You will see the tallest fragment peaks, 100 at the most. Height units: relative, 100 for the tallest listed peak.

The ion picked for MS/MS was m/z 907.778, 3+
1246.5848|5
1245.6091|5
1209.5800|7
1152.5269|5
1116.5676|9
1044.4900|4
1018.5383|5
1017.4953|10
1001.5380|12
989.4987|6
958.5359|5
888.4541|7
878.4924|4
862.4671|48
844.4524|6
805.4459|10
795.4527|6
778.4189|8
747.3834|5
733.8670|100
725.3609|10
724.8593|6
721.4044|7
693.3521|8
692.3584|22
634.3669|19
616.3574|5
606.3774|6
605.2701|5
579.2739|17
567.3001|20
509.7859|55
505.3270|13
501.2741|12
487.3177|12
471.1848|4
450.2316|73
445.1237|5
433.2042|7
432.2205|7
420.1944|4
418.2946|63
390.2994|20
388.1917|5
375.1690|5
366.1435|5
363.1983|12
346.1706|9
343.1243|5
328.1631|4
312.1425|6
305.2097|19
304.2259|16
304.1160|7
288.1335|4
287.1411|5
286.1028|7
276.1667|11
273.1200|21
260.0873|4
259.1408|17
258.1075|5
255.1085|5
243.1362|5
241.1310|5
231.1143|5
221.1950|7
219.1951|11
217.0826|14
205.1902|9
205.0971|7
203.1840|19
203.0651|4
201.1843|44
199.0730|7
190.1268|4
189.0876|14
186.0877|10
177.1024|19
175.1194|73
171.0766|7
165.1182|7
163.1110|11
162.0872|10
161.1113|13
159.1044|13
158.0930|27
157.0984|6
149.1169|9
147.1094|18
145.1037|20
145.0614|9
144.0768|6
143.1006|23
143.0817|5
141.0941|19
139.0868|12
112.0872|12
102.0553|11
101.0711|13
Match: (itraq8)-ISESGQFSDGFEDRGLLESSTR (prob. 0.99)
Mods: an iTRAQ 8-plex tag on the N-terminus; Formula: C108[13C]7H181N32[15N]O43; Calculated mass: 2720.3196 Da; Share of listed intensity explained: 70%; Backbone bonds with an ion: 16 of 21; Residues whose order the peaks leave open: Q6-D9, G10-E12
Fragment matches: [(101.0711, "imm(Q)"), (102.0553, "imm(E)"), (112.0872, "imm(R-NH3)"), (145.0614, "int(SG)"), (158.0930, "y1-NH3"), (171.0766, "int(ST-H2O)"), (175.1194, "y1"), (177.1024, "int(GF-CO)"), (186.0877, "int(GQ)"), (189.0876, "int(ST)"), (199.0730, "int(SE-H2O)"), (203.0651, "int(SD)"), (205.0971, "int(GF)"), (217.0826, "int(SE)"), (243.1362, "int(LE)"), (255.1085, "int(SGQ-H2O)"), (259.1408, "y2-NH3"), (260.0873, "int(SDG)"), (273.1200, "int(SGQ)"), (276.1667, "y2"), (286.1028, "int(SES-H2O)"), (304.1160, "int(SES)"), (305.2097, "cleaved tag"), (346.1706, "y3-NH3"), (363.1983, "y3"), (390.2994, "a1"), (418.2946, "b1"), (420.1944, "int(SGQF)"), (432.2205, "y4-H2O"), (433.2042, "y4-NH3"), (450.2316, "y4"), (487.3177, "b2-H2O"), (501.2741, "y9-NH3(2+)"), (505.3270, "b2"), (509.7859, "y9(2+)"), (567.3001, "y10(2+)"), (579.2739, "y5"), (606.3774, "a3"), (616.3574, "b3-H2O"), (634.3669, "b3"), (692.3584, "y6"), (693.3521, "y6 isotope"), (721.4044, "b4"), (724.8593, "y13-H2O(2+)"), (725.3609, "y13-NH3(2+)"), (733.8670, "y13(2+)"), (778.4189, "b5"), (805.4459, "y7"), (844.4524, "y8-H2O"), (862.4671, "y8"), (1001.5380, "y9-NH3"), (1044.4900, "y19(2+)"), (1116.5676, "y10-NH3"), (1152.5269, "y21(2+)"), (1245.6091, "y11-NH3")]

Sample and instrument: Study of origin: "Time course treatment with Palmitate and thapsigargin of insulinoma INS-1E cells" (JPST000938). Sample origin: Rattus rattus. Sample details: material: INS-1E insulinoma cells; strain: INS-1E. Digest: trypsin. Fragmentation: HCD; instrument: LTQ Orbitrap Velos.